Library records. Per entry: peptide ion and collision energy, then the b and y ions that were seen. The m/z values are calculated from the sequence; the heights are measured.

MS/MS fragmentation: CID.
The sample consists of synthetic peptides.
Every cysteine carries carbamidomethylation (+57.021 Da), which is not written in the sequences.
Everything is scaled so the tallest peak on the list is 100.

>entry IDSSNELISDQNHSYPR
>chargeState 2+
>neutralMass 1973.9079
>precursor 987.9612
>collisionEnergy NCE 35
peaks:
435.235 8 "y3"
522.267 16 "y4"
608.789 2 "y10++"
646.268 6 "b6"
659.326 11 "y5"
665.331 1 "y11++"
729.852 1 "y12++"
759.352 9 "b7"
773.369 10 "y6"
786.874 5 "y13++"
830.390 5 "y14++"
872.436 8 "b8"
873.906 62 "y15++"
901.427 34 "y7"
931.419 5 "y16++"
959.468 2 "b9"
1016.454 17 "y8"
1074.495 7 "b10"
1103.486 100 "y9"
1202.554 1 "b11"
1216.571 42 "y10"
1316.596 2 "b12"
1329.655 23 "y11"
1453.655 11 "b13"
1458.697 5 "y12"
1540.687 9 "b14"
1572.740 1 "y13"
1703.751 14 "b15"
1800.803 1 "b16"
$$$$

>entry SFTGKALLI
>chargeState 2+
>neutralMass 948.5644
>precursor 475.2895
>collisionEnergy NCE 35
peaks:
235.108 37 "b2"
245.186 15 "y2"
336.155 11 "b3"
358.270 4 "y3"
393.177 1 "b4"
409.742 21 "b8++"
429.307 3 "y4"
431.773 3 "y8++"
521.272 4 "b5"
557.402 2 "y5"
592.309 2 "b6"
614.424 21 "y6"
705.393 21 "b7"
715.471 100 "y7"
818.477 64 "b8"
$$$$

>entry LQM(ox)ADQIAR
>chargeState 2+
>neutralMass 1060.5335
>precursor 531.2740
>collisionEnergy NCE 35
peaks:
175.119 3 "y1"
242.150 28 "b2"
244.153 1 "y4++"
246.156 8 "y2"
359.240 6 "y3"
389.185 10 "b3"
410.703 6 "y7++"
460.222 5 "b4"
474.732 17 "y8++"
487.299 11 "y4"
575.249 6 "b5"
602.326 14 "y5"
673.363 34 "y6"
703.308 2 "b6"
816.392 6 "b7"
820.398 100 "y7"
887.429 4 "b8"
$$$$

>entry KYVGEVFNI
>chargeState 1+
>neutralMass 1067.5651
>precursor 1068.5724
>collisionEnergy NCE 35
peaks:
391.234 9 "b3"
393.213 3 "y3"
448.255 2 "b4"
492.282 3 "y4"
577.298 34 "b5"
621.324 2 "y5"
676.366 99 "b6"
678.346 8 "y6"
777.414 17 "y7"
823.435 100 "b7"
937.478 64 "b8"
940.477 20 "y8"
$$$$

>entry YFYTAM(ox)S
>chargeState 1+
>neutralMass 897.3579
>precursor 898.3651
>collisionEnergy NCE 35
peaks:
253.085 2 "y2"
311.139 2 "b2"
324.122 12 "y3"
425.170 23 "y4"
474.202 2 "b3"
575.250 20 "b4"
588.233 36 "y5"
646.287 71 "b5"
735.302 5 "y6"
793.323 100 "b6"
$$$$

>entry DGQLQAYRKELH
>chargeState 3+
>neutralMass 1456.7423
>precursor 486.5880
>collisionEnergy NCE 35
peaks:
156.077 15 "y1"
173.056 6 "b2"
263.653 6 "y4++"
269.161 11 "y2"
301.114 17 "b3"
341.703 5 "y5++"
398.203 6 "y3"
414.198 13 "b4"
423.235 73 "y6++"
458.754 45 "y7++"
466.733 28 "b8++"
522.783 64 "y8++"
526.298 7 "y4"
530.780 5 "b9++"
542.257 6 "b5"
579.325 100 "y9++"
595.302 21 "b10++"
613.294 4 "b6"
643.354 33 "y10++"
651.844 18 "b11++"
671.865 38 "y11++"
682.399 1 "y5"
776.357 1 "b7"
$$$$

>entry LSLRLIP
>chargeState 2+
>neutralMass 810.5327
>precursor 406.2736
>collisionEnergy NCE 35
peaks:
201.123 41 "b2"
229.155 5 "y2"
292.200 4 "b5++"
306.216 33 "y5++"
314.207 65 "b3"
342.239 8 "y3"
349.732 31 "y6++"
470.309 1 "b4"
498.340 100 "y4"
583.393 2 "b5"
611.424 62 "y5"
698.456 2 "y6"
$$$$

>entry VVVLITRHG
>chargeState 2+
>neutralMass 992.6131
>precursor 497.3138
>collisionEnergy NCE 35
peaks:
199.144 28 "b2"
213.098 15 "y2"
292.169 3 "y5++"
298.213 27 "b3"
348.711 10 "y6++"
369.199 14 "y3"
391.268 2 "b7++"
398.245 100 "y7++"
411.297 19 "b4"
447.780 20 "y8++"
459.798 54 "b8++"
470.247 53 "y4"
524.381 6 "b5"
583.331 66 "y5"
625.428 3 "b6"
696.415 55 "y6"
781.529 29 "b7"
795.484 51 "y7"
894.552 1 "y8"
$$$$

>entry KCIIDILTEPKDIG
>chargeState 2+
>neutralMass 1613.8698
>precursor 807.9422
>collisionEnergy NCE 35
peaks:
289.133 1 "b2"
402.217 4 "b3"
432.245 3 "y4"
515.301 9 "b4"
529.298 77 "y5"
543.797 12 "b9++"
630.328 30 "b5"
656.371 2 "b11++"
658.341 8 "y6"
713.884 100 "b12++"
743.412 31 "b6"
759.388 23 "y7"
770.426 84 "b13++"
856.496 31 "b7"
872.472 30 "y8"
957.544 21 "b8"
985.556 32 "y9"
1086.586 90 "b9"
1100.583 19 "y10"
1183.639 1 "b10"
1213.667 12 "y11"
1311.734 3 "b11"
1326.751 10 "y12"
1486.782 20 "y13"
$$$$

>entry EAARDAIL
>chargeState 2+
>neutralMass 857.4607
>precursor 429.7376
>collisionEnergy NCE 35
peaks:
132.102 77 "y1"
245.186 27 "y2"
316.223 3 "y3"
364.190 47 "b7++"
365.216 20 "y7++"
587.351 7 "y5"
614.289 20 "b6"
658.388 10 "y6"
727.373 100 "b7"
$$$$

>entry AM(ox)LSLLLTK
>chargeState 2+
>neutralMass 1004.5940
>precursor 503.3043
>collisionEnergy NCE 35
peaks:
219.080 23 "b2"
248.160 51 "y2"
332.164 13 "b3"
337.726 1 "y6++"
361.245 21 "y3"
419.196 5 "b4"
467.786 17 "y8++"
474.329 16 "y4"
532.280 4 "b5"
587.413 12 "y5"
645.364 15 "b6"
674.445 44 "y6"
758.448 55 "b7"
787.529 100 "y7"
859.496 5 "b8"
$$$$